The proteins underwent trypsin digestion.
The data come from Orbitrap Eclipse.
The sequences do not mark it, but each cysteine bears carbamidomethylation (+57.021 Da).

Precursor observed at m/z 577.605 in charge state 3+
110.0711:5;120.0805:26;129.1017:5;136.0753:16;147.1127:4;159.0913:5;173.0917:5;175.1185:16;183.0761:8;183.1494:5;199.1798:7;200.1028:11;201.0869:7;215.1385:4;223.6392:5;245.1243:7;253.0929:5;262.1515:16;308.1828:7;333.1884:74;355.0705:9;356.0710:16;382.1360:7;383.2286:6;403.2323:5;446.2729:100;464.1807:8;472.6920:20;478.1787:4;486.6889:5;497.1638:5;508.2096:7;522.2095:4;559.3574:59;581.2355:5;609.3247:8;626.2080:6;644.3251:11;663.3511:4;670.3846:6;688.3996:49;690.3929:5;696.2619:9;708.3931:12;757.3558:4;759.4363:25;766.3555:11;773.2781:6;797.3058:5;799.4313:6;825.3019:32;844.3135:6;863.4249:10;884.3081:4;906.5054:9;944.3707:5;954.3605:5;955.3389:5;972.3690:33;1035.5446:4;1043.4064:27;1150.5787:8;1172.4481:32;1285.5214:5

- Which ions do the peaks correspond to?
  110.07 Imm-H, 120.08 Imm-F, 173.09 int(AE-CO), 175.12 y1, 183.08 b2-NH3, 200.10 b2, 201.09 int(AE), 223.64 y4++, 245.12 y2-NH3, 253.09 int(HD), 262.15 y2, 333.19 y3, 382.14 int(DEH), 446.27 y4, 478.18 b8-NH3++, 486.69 b8++, 497.16 int(DEHD), 522.21 b9++, 559.36 y5, 581.24 b5, 644.33 y11++, 670.38 y6-H2O, 688.40 y6, 696.26 b6, 757.36 y13-H2O++, 759.44 y7, 766.36 y13++, 797.31 a7, 825.30 b7, 906.51 y8, 944.37 a8, 954.36 b8-H2O, 955.34 b8-NH3, 972.37 b8, 1035.54 y9, 1043.41 b9, 1150.58 y10, 1172.45 b10

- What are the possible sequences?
  1. AQDEHDEFAELLASR - 99%

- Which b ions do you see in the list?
  b2, b5, b6, b7, b8, b9 and b10.

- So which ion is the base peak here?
  The peak at m/z 446.2729 is the ion y4, which here means the last 4 residues (LASR), charge 1+.

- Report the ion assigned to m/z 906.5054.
  Ion y8 is the peak at m/z 906.5054: the last 8 residues (FAELLASR), charge 1+.